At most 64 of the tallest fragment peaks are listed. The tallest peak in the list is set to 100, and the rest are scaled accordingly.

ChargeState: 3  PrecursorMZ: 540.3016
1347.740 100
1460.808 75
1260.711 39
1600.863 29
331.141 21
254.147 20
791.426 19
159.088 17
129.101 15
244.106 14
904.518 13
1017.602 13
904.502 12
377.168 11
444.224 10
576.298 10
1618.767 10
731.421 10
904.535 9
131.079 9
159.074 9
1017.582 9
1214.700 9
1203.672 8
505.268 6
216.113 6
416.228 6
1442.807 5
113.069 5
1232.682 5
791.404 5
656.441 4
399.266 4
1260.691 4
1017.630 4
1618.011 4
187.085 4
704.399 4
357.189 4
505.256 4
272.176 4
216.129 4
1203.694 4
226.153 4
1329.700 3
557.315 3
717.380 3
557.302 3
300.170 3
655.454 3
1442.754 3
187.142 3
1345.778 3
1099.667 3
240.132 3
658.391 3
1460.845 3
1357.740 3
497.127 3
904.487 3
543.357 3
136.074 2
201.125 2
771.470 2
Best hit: GTLSGWILSKAKKDD, 0.99
Modifications: none; Elemental formula: C72H119N19O23; Calculated mass: 1617.8726 Da; Cleavages seen: 11 of 14; From protein: Calnexin (CANX, P27824); Residues: 78-92
Fragment annotation: a(2) at 131.079; b(2) at 159.074; int(LS) at 201.125; int(GW-CO) at 216.113; int(GW) at 244.106; b(3)-H2O at 254.147; int(WI-CO) at 272.176; int(WI) at 300.170; int(SGW) at 331.141; int(GWI) at 357.189; y(3) at 377.168; b(5) at 416.228; int(LSGW) at 444.224; y(4) at 505.256; y(5) at 576.298; y(6) at 704.399; y(7) at 791.426; y(8) at 904.502; y(9) at 1017.602; y(10) at 1203.672; y(11) at 1260.691; y(12)-H2O at 1329.700; y(12) at 1347.740; y(13)-H2O at 1442.807; y(13) at 1460.808

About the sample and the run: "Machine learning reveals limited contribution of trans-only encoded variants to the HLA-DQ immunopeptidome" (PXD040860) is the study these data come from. The material is from Homo sapiens. Sample conditions: run type: fraction series; strain: IHW09061; material: HLA-homozygous B lymphoblastoid cells; medium: RPMI with 15% fetal bovine serum and sodium pyruvate; extract: HLA-DQ-bound peptides (SPVL3 antibody affinity eluate); fraction: RP-HPLC fraction 22. No digest: the peptides were measured without adding a protease. Instrument: TripleTOF 5600.